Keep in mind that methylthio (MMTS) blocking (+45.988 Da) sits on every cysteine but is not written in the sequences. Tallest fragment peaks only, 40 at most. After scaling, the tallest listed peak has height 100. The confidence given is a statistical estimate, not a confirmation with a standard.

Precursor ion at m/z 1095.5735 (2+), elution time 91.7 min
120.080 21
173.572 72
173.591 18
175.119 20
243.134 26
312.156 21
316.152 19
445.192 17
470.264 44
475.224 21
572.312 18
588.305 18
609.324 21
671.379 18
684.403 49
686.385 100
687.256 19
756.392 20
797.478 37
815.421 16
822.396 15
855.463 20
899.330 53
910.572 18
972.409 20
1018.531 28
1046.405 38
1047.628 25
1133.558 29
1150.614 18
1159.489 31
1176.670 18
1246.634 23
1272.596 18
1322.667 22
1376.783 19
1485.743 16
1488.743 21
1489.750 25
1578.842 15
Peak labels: y1 (175.119); y6 (684.403); y7 (797.478); y8 (910.572); y9 (1047.628); y10 (1176.670); y12 (1376.783); b13-H2O (1488.743); imm F (120.080); b13-H2O M+1 (1489.750)
Candidates, best first:
- FSISTDYSLEHILPELGIR (90%)
Error: -2.0 ppm
Intensity explained: 24%
Cleavages seen: 7 of 18
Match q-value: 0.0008
Order not fixed by the main ion series: F1-Y7, S8-L9, P14-I18

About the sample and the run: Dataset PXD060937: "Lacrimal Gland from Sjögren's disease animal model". The sample is from Mus musculus. Conditions of this sample: material: lacrimal gland; strain: NOR/LtJ (NOD-derived); health: Sjögren's disease model (dry eye); time: 38 weeks of age; extract: urea lysate, S-Trap tryptic digest. The proteins underwent trypsin digestion. Fragment spectra were generated by HCD and measured on Orbitrap Fusion ETD.